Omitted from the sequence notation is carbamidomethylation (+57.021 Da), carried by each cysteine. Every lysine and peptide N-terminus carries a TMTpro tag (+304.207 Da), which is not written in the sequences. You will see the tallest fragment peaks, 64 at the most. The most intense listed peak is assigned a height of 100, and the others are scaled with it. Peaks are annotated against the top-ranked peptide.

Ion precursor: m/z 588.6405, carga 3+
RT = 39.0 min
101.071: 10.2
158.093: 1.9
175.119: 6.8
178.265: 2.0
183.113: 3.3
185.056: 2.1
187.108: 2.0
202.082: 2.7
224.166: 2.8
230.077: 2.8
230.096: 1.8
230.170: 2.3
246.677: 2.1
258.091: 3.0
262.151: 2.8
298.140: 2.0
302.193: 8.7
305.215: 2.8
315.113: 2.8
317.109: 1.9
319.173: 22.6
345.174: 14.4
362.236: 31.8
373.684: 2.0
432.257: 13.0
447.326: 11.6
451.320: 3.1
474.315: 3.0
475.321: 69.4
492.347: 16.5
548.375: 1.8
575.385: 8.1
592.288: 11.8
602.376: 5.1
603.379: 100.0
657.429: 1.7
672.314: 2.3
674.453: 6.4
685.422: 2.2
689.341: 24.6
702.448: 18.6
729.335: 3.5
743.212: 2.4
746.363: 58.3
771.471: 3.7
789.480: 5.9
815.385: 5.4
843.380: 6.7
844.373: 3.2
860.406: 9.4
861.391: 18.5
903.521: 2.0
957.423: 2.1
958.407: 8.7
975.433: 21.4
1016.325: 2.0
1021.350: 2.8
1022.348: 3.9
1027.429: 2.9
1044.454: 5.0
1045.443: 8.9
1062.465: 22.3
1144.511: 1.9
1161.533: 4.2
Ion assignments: 175.12 -> y1, 262.15 -> y2, 319.17 -> y3, 432.26 -> y4, 592.29 -> y5, 689.34 -> y6, 345.17 -> y6++, 746.36 -> y7, 373.68 -> y7++, 861.39 -> y8, 975.43 -> y9, 1062.47 -> y10, 1161.53 -> y11, 362.24 -> b1, 475.32 -> b2, 603.38 -> b3, 702.45 -> b4, 789.48 -> b5, 903.52 -> b6, 158.09 -> y1-NH3, 672.31 -> y6-NH3, 729.34 -> y7-NH3, 843.38 -> y8-H2O, 957.42 -> y9-H2O, 958.41 -> y9-NH3, 1044.45 -> y10-H2O, 1045.44 -> y10-NH3, 1144.51 -> y11-NH3, 685.42 -> b4-NH3, 771.47 -> b5-H2O, 447.33 -> a2, 575.39 -> a3, 674.45 -> a4, 187.11 -> internal-VS, 202.08 -> internal-SN, 230.08 -> internal-NN(deam), 230.10 -> internal-PC-CO, 258.09 -> internal-PC, 315.11 -> internal-GPC, 317.11 -> internal-SNN(deam), 101.07 -> Imm-Q, 305.22 -> intact tag
Top hit: GIQVSNN(deam)GPCLGSR (prob. 0.99)
Monoisotopic mass: 1762.8957 Da | Precursor error: +2.3 ppm | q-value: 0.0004 | Precursor neutral mass: 1762.900 Da

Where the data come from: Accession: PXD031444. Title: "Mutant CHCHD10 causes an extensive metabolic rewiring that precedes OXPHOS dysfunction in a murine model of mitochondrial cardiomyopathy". The sample under study is from Mus musculus. Protease: trypsin. The instrument in this experiment was Orbitrap Fusion Lumos; ions were fragmented by HCD.